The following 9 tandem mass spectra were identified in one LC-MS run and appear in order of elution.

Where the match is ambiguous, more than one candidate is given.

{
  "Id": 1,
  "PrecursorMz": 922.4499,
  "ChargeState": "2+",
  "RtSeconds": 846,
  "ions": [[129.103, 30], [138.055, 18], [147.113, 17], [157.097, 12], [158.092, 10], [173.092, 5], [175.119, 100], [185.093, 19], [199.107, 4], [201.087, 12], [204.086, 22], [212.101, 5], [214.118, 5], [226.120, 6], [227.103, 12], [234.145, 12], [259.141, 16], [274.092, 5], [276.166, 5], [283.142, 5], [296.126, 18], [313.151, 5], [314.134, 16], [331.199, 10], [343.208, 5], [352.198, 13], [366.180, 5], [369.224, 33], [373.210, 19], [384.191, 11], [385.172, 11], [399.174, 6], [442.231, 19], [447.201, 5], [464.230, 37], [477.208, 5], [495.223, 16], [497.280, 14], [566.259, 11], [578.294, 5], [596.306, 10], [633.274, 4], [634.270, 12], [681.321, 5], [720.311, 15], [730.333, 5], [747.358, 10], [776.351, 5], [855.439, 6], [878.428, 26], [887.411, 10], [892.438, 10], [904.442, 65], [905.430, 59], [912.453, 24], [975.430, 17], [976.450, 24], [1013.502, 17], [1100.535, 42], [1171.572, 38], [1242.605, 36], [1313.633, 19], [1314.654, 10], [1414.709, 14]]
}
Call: EAAGTTAAASTGGATEQPPR
Confidence: 99%
Peak labels: y1-NH3 at 158.092, a2 at 173.092, y1 at 175.119, b2 at 201.087, int. AAA at 214.118, y3-NH3 at 352.198, y3 at 369.224, y4 at 497.280, y8 at 855.439, y9 at 912.453, y10 at 1013.502, y11 at 1100.535, y12 at 1171.572, y13 at 1242.605, y14 at 1313.633, y15 at 1414.709

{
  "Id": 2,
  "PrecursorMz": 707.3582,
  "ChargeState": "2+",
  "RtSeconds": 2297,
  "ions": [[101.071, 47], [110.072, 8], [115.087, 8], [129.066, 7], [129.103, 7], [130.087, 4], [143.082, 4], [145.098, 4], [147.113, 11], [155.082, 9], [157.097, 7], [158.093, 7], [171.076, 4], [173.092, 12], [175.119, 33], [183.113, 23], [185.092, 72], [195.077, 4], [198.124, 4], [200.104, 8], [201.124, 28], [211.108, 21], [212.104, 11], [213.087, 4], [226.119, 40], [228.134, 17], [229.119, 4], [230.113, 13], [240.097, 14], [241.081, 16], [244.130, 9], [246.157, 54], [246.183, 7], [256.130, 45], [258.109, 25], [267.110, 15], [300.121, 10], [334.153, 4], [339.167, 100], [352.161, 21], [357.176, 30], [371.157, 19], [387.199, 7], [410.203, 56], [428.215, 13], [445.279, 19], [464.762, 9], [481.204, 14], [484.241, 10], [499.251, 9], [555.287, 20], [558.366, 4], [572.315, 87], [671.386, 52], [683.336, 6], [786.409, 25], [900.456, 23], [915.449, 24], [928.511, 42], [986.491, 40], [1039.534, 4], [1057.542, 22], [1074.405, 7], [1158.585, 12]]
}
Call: EVQEPSDAIAQVK
Confidence: 99%
Peak labels: Imm-Q at 101.071, y1-H2O at 129.103, y1-NH3 at 130.087, y1 at 147.113, a2 at 201.124, b2-H2O at 211.108, b2 at 229.119, y2 at 246.183, int. PSD at 300.121, b3-H2O at 339.167, b3 at 357.176, int. PSDA at 371.157, y4 at 445.279, y9 2+ at 464.762, int. PSDAI at 484.241, y5 at 558.366, y9 at 928.511, y10-H2O at 1039.534, y10 at 1057.542

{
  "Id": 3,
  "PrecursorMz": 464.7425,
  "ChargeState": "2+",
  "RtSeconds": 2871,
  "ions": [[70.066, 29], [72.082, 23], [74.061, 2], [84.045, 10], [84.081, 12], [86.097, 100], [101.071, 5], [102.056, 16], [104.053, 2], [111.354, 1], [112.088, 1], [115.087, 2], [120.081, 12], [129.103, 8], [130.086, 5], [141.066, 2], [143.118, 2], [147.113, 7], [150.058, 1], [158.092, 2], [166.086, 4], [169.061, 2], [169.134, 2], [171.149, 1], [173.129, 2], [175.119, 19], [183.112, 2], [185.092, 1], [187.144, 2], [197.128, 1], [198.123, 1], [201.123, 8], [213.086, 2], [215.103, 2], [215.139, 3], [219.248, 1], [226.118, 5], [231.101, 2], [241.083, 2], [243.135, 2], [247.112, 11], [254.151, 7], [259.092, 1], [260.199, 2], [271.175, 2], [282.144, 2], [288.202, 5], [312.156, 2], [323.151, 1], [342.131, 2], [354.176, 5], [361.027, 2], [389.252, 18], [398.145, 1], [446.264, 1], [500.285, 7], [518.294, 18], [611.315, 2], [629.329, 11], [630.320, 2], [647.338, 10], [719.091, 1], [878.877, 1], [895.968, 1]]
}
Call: (ac)-AAPEETLR
Confidence: 99%
Peak labels: Imm-P at 70.066, Imm-T at 74.061, Imm-E-H2O at 84.045, Imm-L/I at 86.097, Imm-E at 102.056, Imm-R-NH3 at 112.088, y1-NH3 at 158.092, y1 at 175.119, b2 at 185.092, int. TL-CO at 187.144, int. TL-H2O at 197.128, int. TL at 215.139, int. EE-H2O at 241.083, a3 at 254.151, int. EE at 259.092, y2-NH3 at 271.175, b3 at 282.144, y2 at 288.202, y3 at 389.252, y4-H2O at 500.285, y4 at 518.294, y5-H2O at 629.329, y5 at 647.338

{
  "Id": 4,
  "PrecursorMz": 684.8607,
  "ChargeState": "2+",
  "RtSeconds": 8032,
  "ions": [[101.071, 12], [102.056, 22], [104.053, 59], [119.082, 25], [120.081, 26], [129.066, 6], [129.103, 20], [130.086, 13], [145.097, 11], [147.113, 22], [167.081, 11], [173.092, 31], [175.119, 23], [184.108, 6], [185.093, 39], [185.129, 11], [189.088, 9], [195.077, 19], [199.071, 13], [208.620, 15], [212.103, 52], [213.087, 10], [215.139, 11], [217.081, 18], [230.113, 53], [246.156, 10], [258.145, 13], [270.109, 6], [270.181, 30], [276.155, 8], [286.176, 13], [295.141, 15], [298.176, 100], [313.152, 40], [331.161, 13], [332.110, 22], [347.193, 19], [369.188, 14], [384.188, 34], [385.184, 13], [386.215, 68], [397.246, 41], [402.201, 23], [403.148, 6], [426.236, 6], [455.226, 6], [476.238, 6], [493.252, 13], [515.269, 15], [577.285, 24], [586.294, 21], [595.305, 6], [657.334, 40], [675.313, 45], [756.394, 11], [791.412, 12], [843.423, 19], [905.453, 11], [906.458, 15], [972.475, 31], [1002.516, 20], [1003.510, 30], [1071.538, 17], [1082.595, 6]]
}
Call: (ac)-AALVESVAAEPGGR
Confidence: 99%
Peak labels: Imm-E at 102.056, b2-H2O at 167.081, y1 at 175.119, b2 at 185.093, int. PGG at 212.103, int. SVA at 258.145, a3 at 270.181, b3 at 298.176, y4-NH3 at 369.188, y4 at 386.215, b4 at 397.246, y6 at 586.294, b6-H2O at 595.305, y7 at 657.334, y8 at 756.394, y9 at 843.423, y10 at 972.475, y11 at 1071.538
Apparently also in the isolation window: TQTAIASEDMPNTLTEAEK (3+), giving y1 at 147.113, b2 at 230.113, y2 at 276.155, b3 at 331.161, y3 at 347.193, b4 at 402.201, y4 at 476.238, y5 at 577.285, y7 at 791.412, y8 at 905.453, y9 at 1002.516

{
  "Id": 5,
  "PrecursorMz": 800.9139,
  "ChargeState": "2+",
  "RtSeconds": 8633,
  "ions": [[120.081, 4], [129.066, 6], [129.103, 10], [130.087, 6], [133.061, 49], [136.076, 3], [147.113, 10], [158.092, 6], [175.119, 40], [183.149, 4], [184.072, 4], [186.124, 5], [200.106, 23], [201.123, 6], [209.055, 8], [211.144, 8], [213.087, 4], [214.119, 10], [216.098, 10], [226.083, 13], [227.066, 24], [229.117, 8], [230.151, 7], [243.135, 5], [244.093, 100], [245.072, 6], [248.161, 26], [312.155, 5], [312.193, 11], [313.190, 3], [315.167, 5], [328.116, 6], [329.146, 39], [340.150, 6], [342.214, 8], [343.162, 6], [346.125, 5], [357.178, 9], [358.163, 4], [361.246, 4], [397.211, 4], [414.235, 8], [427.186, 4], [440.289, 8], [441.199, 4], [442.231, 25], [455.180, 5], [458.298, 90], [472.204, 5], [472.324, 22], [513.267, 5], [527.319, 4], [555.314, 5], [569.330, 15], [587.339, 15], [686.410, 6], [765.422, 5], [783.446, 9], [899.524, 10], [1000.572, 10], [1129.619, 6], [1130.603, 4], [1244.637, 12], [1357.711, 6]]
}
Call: DQLDETVNVEPLTK
Confidence: 99%
Peak labels: y1-H2O at 129.103, y1-NH3 at 130.087, y1 at 147.113, int. PL-CO at 183.149, int. VN-CO at 186.124, int. TV at 201.123, int. PL at 211.144, int. VN at 214.119, a2 at 216.098, b2-H2O at 226.083, b2-NH3 at 227.066, int. LD at 229.117, y2-H2O at 230.151, b2 at 244.093, y2 at 248.161, int. PLT at 312.193, int. VNV at 313.190, int. TVN at 315.167, int. DET-H2O at 328.116, b3-NH3 at 340.150, int. NVE at 343.162, int. DET at 346.125, b3 at 357.178, int. LDE at 358.163, y3 at 361.246, int. TVNV at 414.235, y4-H2O at 440.289, int. VNVE at 442.231, b4-NH3 at 455.180, y4 at 458.298, b4 at 472.204, y5-H2O at 569.330, y5 at 587.339, y6 at 686.410, y8 at 899.524, y9 at 1000.572, y10 at 1129.619, y11 at 1244.637, y12 at 1357.711

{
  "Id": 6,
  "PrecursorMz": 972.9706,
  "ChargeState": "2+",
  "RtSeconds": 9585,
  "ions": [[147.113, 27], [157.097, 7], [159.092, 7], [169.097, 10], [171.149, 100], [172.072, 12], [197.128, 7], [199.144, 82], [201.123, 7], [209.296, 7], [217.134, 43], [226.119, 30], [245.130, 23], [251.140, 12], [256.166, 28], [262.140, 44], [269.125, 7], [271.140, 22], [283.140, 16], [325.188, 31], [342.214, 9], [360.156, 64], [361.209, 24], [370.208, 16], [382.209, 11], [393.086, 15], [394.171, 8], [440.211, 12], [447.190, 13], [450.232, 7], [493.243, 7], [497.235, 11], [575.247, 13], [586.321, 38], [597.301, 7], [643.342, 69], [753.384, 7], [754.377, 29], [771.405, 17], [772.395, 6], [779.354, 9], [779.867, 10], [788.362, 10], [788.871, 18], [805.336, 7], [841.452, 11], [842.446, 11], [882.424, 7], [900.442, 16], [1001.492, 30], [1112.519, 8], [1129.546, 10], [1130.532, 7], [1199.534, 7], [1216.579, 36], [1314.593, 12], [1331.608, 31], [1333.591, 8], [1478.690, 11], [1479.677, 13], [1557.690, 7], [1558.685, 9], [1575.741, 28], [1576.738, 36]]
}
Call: VVGNPFDSQTEQGPQVDK
Confidence: 99%
Peak labels: y1 at 147.113, int. VG at 157.097, a2 at 171.149, int. GN at 172.072, b2 at 199.144, int. PF-CO at 217.134, int. PQ at 226.119, int. PF at 245.130, b3 at 256.166, y2 at 262.140, int. GNP at 269.125, int. VGN at 271.140, int. QGP at 283.140, int. PQV at 325.188, a4 at 342.214, int. PFD at 360.156, y3 at 361.209, b4 at 370.208, int. GPQV at 382.209, int. PQVD at 440.211, int. PFDS at 447.190, b5-NH3 at 450.232, int. PFDSQ at 575.247, y5 at 586.321, b6-NH3 at 597.301, y6 at 643.342, y7-H2O at 753.384, y7-NH3 at 754.377, y7 at 771.405, y14 2+ at 788.362, y8-H2O at 882.424, y8 at 900.442, y9 at 1001.492, y10-NH3 at 1112.519, y10 at 1129.546, y11 at 1216.579, y12-NH3 at 1314.593, y12 at 1331.608, y13 at 1478.690, y14 at 1575.741, y14 M+1 at 1576.738

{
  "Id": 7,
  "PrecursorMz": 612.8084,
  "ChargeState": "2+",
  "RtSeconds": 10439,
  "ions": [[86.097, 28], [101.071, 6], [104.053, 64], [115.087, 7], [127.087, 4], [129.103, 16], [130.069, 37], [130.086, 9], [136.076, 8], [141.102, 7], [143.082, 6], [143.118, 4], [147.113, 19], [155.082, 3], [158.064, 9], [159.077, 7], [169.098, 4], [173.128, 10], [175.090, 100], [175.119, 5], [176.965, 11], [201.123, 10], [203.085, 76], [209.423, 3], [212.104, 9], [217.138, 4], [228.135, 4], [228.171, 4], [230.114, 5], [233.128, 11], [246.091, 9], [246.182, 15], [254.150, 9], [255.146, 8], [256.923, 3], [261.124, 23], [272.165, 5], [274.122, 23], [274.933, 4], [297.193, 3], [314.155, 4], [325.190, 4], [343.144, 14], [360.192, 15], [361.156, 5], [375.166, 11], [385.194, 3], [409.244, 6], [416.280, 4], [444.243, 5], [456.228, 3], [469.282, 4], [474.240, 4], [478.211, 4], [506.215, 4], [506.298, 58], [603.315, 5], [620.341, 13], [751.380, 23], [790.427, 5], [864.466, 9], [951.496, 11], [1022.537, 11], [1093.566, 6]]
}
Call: MAASIMNPYVK
Confidence: 99%
Peak labels: Imm-L/I at 86.097, Imm-M at 104.053, int. AA-CO at 115.087, y1-H2O at 129.103, y1-NH3 at 130.086, Imm-Y at 136.076, int. AA at 143.082, y1 at 147.113, int. AS at 159.077, int. SI-CO at 173.128, a2 at 175.090, int. SI at 201.123, b2 at 203.085, int. NP at 212.104, y2-H2O at 228.171, int. AAS at 230.114, int. PY-CO at 233.128, int. MN at 246.091, y2 at 246.182, int. PY at 261.124, b3 at 274.122, b4-H2O at 343.144, int. PYV at 360.192, b4 at 361.156, int. NPY at 375.166, y3 at 409.244, b5-H2O at 456.228, b5 at 474.240, y4 at 506.298, y5-NH3 at 603.315, y5 at 620.341, y6 at 751.380, y7 at 864.466, y8 at 951.496, y9 at 1022.537, y10 at 1093.566

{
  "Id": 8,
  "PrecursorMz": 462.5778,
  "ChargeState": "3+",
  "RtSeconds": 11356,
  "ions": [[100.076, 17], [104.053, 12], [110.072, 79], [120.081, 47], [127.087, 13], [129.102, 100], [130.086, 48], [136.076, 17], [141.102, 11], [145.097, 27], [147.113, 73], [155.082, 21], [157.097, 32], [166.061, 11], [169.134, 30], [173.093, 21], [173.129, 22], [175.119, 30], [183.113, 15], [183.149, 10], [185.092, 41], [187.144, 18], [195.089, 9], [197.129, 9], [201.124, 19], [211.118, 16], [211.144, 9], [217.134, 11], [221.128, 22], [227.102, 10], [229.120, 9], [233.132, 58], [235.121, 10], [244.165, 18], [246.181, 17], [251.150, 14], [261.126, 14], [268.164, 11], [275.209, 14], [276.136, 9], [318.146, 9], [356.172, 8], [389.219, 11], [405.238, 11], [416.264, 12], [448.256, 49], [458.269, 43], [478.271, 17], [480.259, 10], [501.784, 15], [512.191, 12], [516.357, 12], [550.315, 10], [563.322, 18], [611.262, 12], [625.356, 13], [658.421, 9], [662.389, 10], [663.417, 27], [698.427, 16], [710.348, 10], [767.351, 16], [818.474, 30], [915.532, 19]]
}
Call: IDAMHGVVGPYVK
Confidence: 99%
Peak labels: Imm-M at 104.053, Imm-H at 110.072, y1-H2O at 129.102, y1-NH3 at 130.086, Imm-Y at 136.076, y1 at 147.113, a2 at 201.124, b2 at 229.120, y2 at 246.181, int. GPY at 318.146, y9 2+ at 478.271, y5 at 563.322, y6 at 662.389, y8 at 818.474

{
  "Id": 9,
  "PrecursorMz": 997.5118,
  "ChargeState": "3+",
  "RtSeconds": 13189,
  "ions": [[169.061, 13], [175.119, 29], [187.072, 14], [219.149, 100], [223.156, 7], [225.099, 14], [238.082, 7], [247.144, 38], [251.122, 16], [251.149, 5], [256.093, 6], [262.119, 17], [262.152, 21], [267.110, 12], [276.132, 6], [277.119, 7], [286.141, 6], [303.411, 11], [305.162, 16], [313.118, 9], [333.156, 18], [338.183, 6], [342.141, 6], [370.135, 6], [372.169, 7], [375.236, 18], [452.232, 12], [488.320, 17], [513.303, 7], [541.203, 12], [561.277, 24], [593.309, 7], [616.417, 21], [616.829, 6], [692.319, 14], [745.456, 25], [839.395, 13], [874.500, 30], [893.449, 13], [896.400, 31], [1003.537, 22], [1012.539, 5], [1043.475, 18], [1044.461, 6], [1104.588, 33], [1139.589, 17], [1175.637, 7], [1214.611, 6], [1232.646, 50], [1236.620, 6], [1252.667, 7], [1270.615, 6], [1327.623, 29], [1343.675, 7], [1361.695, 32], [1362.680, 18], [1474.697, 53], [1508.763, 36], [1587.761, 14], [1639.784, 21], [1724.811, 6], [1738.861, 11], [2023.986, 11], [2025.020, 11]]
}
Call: FVFGGAFLKGDIVMFEGATEEEKLLSR
Confidence: 99%
Peak labels: int. EG-H2O at 169.061, y1 at 175.119, int. EG at 187.072, a2 at 219.149, b2 at 247.144, int. FGG at 262.119, y2 at 262.152, int. GAF at 276.132, int. FE at 277.119, int. GDI at 286.141, int. FGGA at 333.156, y3 at 375.236, y4 at 488.320, b6-H2O at 561.277, y5 at 616.417, y11 2+ at 616.829, y6 at 745.456, y7 at 874.500, y8 at 1003.537, y9 at 1104.588, b11 at 1139.589, y10 at 1175.637, y11 at 1232.646, b12 at 1252.667, y12-H2O at 1343.675, y12 at 1361.695, y13 at 1508.763, y14 at 1639.784, y15 at 1738.861, y18 at 2023.986

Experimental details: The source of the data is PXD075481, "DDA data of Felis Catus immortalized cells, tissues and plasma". Species sampled: Felis catus. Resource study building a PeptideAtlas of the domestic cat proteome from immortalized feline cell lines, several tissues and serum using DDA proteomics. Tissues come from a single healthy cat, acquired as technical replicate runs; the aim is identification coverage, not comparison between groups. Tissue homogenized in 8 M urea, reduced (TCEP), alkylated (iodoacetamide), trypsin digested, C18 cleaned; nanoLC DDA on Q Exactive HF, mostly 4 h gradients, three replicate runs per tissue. The peptides result from digestion with trypsin. The spectra come from Q Exactive HF, and fragmentation was by HCD.